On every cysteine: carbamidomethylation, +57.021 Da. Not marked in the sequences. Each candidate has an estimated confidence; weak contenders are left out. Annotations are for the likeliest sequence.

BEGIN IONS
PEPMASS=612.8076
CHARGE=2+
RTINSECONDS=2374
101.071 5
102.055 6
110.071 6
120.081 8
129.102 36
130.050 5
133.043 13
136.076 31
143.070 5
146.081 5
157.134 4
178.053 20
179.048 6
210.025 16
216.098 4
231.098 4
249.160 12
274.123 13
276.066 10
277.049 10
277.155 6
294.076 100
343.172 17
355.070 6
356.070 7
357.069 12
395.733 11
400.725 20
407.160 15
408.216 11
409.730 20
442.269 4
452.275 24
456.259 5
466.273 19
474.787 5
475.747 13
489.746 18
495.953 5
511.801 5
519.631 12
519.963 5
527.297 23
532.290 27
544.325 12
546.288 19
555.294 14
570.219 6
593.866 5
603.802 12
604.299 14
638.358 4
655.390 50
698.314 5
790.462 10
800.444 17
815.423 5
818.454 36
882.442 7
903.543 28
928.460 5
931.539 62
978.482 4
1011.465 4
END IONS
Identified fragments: {"294.08": "y2 +CD", "407.16": "y3 +I", "570.22": "y4 +Y", "698.31": "y5 +K", "882.44": "y7 +LA", "343.17": "b3 +RAD", "456.26": "b4 +L", "527.30": "b5 +A", "655.39": "b6 +K", "818.45": "b7 +Y", "409.73": "b7++", "931.54": "b8 +I", "466.27": "b8++", "546.29": "b9++ +C", "276.07": "y2-H2O", "638.36": "b6-NH3", "800.44": "b7-H2O", "400.73": "b7-H2O++", "790.46": "a7", "903.54": "a8", "603.80": "parent-H2O++", "604.30": "parent-NH3++", "249.16": "int(YI-CO)", "274.12": "int(IC)", "277.16": "int(YI)", "133.04": "imm(C(cam))", "136.08": "imm(Y)"}
Likeliest peptide: RADLAKYICD (prob. 99%)
Modifications: only the fixed ones
Monoisotopic mass: 1223.5969 Da
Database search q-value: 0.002
Protein: Albumin (ALB, P02769)
Organism: Bos taurus
Precursor neutral mass: 1223.601 Da
Residues whose order the peaks leave open: R1-D3

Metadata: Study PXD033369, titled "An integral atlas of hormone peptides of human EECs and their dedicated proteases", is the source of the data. Taxon: Homo sapiens. No protease step here; the peptides were measured undigested. Mass spectrometer: Orbitrap Exploris 480.